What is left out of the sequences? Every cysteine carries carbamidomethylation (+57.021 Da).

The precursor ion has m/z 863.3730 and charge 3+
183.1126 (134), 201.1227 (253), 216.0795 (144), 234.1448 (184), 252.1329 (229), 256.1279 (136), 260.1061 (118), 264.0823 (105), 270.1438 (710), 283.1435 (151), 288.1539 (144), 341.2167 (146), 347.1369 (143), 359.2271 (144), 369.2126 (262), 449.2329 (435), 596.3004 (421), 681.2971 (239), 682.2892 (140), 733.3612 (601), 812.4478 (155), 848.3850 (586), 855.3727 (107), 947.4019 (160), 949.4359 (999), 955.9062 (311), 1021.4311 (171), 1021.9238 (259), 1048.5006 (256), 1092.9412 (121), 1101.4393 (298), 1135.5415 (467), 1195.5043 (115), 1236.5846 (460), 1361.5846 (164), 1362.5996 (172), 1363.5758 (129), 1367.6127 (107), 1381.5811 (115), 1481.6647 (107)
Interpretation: LSSVCMGQEDNMTSVTN[Deamidated]HFSQSK (confidence 0.99)
Modifications: deamidation on N17
Chemical formula: C104H166N30O41S3
Calculated monoisotopic mass: 2587.0989 Da
Precursor mass error: -0.7 ppm
Explained intensity: 76%
Bond coverage: 16 of 22
Measured neutral mass: 2587.097 Da
Ion assignments: 183.1126 is b2-H2O; 201.1227 is b2; 234.1448 is y2; 260.1061 is int VC; 270.1438 is b3-H2O; 288.1539 is b3; 347.1369 is int SVC; 369.2126 is b4-H2O; 449.2329 is y4; 596.3004 is y5; 733.3612 is y6; 848.3850 is y7; 947.4019 is y17-NH3²⁺; 949.4359 is y8; 955.9062 is y17²⁺; 1021.4311 is y18²⁺; 1021.9238 is y18²⁺+i; 1048.5006 is y9; 1092.9412 is y19-NH3²⁺; 1101.4393 is y19²⁺; 1135.5415 is y10; 1236.5846 is y11; 1367.6127 is y12; 1481.6647 is y13

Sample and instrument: The sample comes from Homo sapiens. Sample conditions: strain: K562; treatment: none (nuclear proteome); extract: nuclear extract, FASP digest; method: label-free, SAX fractionation; fraction: SAX pH 6. Digestion: trypsin. The experiment used HCD for fragmentation.